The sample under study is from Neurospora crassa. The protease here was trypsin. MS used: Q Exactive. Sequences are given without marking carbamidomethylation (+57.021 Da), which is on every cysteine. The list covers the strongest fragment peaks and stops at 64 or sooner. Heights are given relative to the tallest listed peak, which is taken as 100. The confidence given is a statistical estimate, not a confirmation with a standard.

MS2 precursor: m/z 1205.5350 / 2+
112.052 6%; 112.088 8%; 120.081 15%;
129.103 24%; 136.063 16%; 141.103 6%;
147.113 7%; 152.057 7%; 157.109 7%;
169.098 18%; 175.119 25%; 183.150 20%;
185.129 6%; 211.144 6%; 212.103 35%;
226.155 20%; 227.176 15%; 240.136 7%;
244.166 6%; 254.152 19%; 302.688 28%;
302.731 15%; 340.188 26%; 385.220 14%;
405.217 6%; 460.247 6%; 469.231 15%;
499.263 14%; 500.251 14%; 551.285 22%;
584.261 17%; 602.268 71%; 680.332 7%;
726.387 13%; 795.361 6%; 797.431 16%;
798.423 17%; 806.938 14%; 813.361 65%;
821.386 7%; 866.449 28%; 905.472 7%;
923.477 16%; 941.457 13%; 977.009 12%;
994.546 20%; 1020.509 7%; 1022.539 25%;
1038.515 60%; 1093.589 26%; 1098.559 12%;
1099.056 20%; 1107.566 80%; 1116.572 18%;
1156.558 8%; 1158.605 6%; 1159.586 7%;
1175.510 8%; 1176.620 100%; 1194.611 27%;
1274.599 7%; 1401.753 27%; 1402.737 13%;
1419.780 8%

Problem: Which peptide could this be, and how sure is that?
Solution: REVNGGLAS[Phospho]GVAT[Phospho]PKPNPLEED - 0.99

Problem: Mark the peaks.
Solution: 112.088 (imm R-17), 340.188 (internal PLE), 385.220 (b3), 469.231 (internal PLEE), 499.263 (b4), 551.285 (internal PNPLE), 584.261 (y5-18), 602.268 (y5), 726.387 (b7), 795.361 (y7-18), 797.431 (b8), 813.361 (y7), 866.449 (b9-98), 923.477 (b10-98), 941.457 (y8), 1020.509 (y9-18), 1022.539 (b11-98), 1038.515 (y9), 1093.589 (b12-98), 1156.558 (parent-98^2), 1274.599 (b13-98)

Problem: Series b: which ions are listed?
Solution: b3, b4, b7 and b8.

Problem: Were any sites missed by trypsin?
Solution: 1 altogether: after R1.

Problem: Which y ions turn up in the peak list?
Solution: y5, y7, y8 and y9.